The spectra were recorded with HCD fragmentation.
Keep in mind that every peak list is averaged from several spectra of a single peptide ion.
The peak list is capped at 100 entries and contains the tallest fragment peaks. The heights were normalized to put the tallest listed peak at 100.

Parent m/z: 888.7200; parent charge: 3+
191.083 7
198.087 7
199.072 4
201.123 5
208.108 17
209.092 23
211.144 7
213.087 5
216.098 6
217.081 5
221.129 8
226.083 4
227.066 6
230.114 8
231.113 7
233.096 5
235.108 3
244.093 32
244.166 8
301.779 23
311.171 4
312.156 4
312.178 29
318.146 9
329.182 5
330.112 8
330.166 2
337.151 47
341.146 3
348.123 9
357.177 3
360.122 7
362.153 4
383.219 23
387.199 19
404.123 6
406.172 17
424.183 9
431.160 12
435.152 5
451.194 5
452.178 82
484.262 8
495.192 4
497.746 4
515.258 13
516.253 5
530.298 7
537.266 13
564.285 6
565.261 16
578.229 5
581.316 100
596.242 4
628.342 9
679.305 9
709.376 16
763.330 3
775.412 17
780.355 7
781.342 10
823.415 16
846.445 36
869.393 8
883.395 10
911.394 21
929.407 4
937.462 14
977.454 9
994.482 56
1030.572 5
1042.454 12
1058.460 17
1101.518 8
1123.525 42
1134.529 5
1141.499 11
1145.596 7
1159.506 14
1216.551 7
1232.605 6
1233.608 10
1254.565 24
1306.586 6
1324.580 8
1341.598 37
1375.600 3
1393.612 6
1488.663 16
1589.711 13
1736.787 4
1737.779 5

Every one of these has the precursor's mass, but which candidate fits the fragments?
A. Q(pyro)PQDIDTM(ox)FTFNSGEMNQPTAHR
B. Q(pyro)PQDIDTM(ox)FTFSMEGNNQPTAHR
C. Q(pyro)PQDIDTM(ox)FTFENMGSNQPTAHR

Answer: B
Matching the b and y ions to the spectrum gives 15 for A, 20 for B and 15 for C.

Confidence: firm
Labelled peaks:
b2-H2O: 191.083
internal-DT-H2O: 199.072
b2: 209.092
internal-QD-CO: 216.098
internal-DT: 217.081
internal-FS: 235.108
internal-QD: 244.093
internal-IDT-H2O: 312.156
y2: 312.178
internal-SME-H2O: 330.112
internal-IDT: 330.166
b3: 337.151
internal-PQD: 341.146
internal-SME: 348.123
internal-QDI: 357.177
y3: 383.219
a4: 424.183
b4-NH3: 435.152
b4: 452.178
y4: 484.262
internal-FSME: 495.192
y9^2: 497.746
a5: 537.266
y5-NH3: 564.285
b5: 565.261
y5: 581.316
y6: 709.376
b7-H2O: 763.330
b7: 781.342
y7: 823.415
y8: 937.462
y9-NH3: 977.454
y9: 994.482
y10: 1123.525
y11: 1254.565
y12-NH3: 1324.580
y12: 1341.598
y13: 1488.663
y14: 1589.711
y15: 1736.787
y15 M+1: 1737.779